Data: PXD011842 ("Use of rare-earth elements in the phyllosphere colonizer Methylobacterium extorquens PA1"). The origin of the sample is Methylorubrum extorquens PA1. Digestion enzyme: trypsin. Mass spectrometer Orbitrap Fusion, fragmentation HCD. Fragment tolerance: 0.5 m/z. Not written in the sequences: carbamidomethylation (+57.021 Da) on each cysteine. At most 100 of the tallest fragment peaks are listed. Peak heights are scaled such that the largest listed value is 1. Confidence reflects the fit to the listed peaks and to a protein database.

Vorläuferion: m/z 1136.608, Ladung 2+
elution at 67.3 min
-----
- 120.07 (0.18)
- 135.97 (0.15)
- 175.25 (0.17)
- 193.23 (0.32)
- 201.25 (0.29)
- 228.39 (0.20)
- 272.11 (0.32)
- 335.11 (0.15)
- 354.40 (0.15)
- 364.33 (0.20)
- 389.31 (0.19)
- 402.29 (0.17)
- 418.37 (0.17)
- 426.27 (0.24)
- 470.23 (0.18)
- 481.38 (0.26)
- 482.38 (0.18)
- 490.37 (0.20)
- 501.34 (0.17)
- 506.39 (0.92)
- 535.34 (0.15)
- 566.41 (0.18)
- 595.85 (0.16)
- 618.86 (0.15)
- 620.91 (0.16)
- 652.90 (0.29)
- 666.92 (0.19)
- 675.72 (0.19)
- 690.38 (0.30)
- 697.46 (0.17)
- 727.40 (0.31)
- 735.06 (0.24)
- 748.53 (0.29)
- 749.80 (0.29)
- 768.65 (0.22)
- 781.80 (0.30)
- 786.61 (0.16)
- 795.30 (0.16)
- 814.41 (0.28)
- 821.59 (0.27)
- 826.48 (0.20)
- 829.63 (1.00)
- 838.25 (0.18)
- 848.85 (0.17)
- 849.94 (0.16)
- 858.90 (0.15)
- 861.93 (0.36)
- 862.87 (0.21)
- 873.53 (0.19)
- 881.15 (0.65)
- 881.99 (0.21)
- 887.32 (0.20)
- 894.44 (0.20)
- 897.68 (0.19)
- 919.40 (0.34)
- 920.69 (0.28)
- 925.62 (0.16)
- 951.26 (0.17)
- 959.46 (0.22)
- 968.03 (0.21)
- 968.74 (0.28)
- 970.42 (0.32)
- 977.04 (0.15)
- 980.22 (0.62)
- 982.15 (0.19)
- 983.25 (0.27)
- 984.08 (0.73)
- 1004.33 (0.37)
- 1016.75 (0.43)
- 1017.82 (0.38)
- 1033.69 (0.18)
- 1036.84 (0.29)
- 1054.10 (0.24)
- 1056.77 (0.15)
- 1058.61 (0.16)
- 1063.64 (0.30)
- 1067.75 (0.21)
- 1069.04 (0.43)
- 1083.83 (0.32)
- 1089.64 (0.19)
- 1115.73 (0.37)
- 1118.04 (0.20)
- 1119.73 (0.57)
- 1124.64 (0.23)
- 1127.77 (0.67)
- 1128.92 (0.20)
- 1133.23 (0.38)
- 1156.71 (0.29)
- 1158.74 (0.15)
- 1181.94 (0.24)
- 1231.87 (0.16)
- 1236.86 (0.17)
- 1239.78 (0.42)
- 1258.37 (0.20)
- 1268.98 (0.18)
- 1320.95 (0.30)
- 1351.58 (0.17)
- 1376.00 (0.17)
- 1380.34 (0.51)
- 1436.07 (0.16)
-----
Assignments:
mz,ion
135.97,immonium Y
201.25,b2+
727.40,y6+
826.48,y7+
829.63,y15++
925.62,a9+ or b18++
980.22,y18++
1036.84,y19++
1067.75,y10+
1127.77,parent-H2O++
Interpretation: SIISVDPLKDHVAAVSCGIYK (95%)
Molecular formula: C101H166N26O31S | Calculated mass: 2271.1933 Da | Explained intensity: 15% | Bond coverage: 6 of 20 | Protein match: Ribonuclease PH (rph, A9VZR7) | Taxon: Methylorubrum extorquens | Measured neutral mass: 2271.201 Da